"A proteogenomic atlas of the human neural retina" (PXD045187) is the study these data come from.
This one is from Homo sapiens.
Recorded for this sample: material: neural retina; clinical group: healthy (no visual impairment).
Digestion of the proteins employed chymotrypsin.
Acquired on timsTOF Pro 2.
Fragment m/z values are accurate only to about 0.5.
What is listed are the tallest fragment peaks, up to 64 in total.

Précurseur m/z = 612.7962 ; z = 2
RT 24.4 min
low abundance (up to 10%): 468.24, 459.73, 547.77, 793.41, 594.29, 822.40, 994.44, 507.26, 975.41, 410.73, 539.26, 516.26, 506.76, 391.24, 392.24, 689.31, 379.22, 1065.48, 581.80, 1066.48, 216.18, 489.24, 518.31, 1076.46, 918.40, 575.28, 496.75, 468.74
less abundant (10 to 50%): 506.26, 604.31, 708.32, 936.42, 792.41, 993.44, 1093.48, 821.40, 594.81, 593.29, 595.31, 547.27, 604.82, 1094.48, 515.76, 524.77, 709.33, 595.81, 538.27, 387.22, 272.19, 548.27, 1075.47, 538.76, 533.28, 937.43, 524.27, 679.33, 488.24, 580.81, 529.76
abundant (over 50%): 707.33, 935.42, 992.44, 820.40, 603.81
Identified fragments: 518.31 y5 | 391.24 b3 +RSF | 506.26 b4 +D | 593.29 b5 +S | 707.33 b6 +N | 820.40 b7 +L | 410.73 b7^2 | 935.42 b8 +D | 468.24 b8^2 | 992.44 b9 +G | 496.75 b9^2 | 1093.48 b10 +T | 547.27 b10^2 | 272.19 y3-H2O | 387.22 y4-H2O | 488.24 b4-H2O | 575.28 b5-H2O | 689.31 b6-H2O | 918.40 b8-NH3 | 975.41 b9-NH3 | 1075.47 b10-H2O | 216.18 a2 | 679.33 a6 | 1065.48 a10 | 603.81 precursor-H2O^2 | 594.29 b5 iso1 | 708.32 b6 iso1 | 821.40 b7 iso1 | 936.42 b8 iso1 | 993.44 b9 iso1 | 1094.48 b10 iso1
Call: RSFDSNLDGTL [99%]
PTMs: none | Chemical formula: C51H81N15O20 | Calculated mass: 1223.5782 Da | Share of listed intensity explained: 65% | Residues whose order the peaks leave open: R1-F3